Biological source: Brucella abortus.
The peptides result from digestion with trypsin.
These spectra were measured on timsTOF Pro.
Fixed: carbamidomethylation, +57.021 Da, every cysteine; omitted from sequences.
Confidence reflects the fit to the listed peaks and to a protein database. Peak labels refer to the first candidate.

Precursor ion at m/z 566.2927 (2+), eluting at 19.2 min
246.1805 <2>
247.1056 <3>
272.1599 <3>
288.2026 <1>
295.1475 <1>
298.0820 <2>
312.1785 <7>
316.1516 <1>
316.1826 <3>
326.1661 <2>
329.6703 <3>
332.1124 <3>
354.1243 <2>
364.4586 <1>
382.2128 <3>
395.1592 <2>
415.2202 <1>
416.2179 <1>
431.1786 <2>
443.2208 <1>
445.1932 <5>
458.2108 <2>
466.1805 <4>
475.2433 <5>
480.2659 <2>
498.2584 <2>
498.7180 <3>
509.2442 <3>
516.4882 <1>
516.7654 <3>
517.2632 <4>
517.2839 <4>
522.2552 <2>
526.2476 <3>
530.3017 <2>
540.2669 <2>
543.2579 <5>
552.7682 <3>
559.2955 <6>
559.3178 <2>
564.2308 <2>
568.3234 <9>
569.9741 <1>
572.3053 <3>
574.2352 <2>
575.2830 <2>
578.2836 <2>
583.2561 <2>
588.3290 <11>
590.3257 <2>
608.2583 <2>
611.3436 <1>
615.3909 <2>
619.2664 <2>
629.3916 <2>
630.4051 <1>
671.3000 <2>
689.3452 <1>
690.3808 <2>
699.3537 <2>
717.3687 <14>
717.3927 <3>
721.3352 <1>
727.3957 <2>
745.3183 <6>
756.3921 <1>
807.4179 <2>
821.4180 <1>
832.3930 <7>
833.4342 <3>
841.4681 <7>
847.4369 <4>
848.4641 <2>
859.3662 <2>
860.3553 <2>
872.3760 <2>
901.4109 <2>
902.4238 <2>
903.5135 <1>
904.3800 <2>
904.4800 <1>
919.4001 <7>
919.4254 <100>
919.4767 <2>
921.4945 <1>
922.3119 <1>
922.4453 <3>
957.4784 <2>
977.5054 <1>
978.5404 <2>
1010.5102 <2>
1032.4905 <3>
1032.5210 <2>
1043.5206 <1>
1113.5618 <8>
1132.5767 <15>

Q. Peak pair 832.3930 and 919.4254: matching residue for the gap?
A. A gap of 87.0324 fits serine (S), residue mass 87.0320.

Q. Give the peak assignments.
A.
ion	m/z
y2	312.18
y3	475.24
y4	588.33
y5	717.37
y6	832.39
y7	919.43
y8	1032.52
y8++	516.77
b4	415.22
b8	957.48
y2-NH3	295.15
y3-NH3	458.21
y5-H2O	699.35
y7-H2O	901.41
b5-H2O	526.25
internal ISD	316.15
internal SDE	332.11
internal ISDE	445.19
internal EIYH	543.26

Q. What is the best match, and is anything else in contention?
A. {"VISDEIYHR": 0.99}

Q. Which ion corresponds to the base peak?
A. Assignment for m/z 919.4254: y7, i.e. the last 7 residues (SDEIYHR), charge 1+.

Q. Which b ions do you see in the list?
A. b4 and b8.

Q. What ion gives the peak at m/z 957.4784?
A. m/z 957.4784 is b8: the first 8 residues (VISDEIYH), charge 1+.

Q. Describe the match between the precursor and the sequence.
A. The expected m/z is 566.2933, making the error -1.0 ppm.